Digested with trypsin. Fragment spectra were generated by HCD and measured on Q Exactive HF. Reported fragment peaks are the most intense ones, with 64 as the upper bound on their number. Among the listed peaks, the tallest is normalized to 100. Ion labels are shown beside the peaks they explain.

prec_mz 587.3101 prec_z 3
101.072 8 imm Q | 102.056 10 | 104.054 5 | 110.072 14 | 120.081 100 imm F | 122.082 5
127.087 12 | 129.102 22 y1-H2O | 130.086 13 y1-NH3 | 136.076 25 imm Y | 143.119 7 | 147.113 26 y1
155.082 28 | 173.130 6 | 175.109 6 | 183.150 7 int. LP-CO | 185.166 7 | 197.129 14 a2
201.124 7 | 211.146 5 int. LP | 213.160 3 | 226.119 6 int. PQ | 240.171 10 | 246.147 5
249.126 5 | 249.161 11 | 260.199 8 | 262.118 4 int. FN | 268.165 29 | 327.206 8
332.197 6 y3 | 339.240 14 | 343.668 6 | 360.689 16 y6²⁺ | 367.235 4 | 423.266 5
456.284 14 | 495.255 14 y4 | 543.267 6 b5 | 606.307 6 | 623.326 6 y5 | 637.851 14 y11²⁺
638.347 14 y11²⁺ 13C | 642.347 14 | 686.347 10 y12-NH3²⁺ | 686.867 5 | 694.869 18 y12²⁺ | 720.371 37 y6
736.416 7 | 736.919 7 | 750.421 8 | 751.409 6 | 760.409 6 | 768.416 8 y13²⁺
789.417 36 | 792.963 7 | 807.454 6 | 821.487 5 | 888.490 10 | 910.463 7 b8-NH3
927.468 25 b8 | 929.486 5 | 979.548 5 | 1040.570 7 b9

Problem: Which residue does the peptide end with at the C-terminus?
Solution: That is lysine (K).

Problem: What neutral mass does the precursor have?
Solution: Neutral mass = 3 × (m/z − 1.00728) = 1758.908 Da.

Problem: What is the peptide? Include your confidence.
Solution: [-17.0265]-QLFNGLRDLPQYGQK (confidence 99%)

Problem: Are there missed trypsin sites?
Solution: The number of missed sites is 1: after R7.

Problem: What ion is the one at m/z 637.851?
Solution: m/z 637.851 is identified as y11²⁺, representing the last 11 residues (GLRDLPQYGQK), charge 2+.

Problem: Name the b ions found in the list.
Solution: b5, b8 and b9.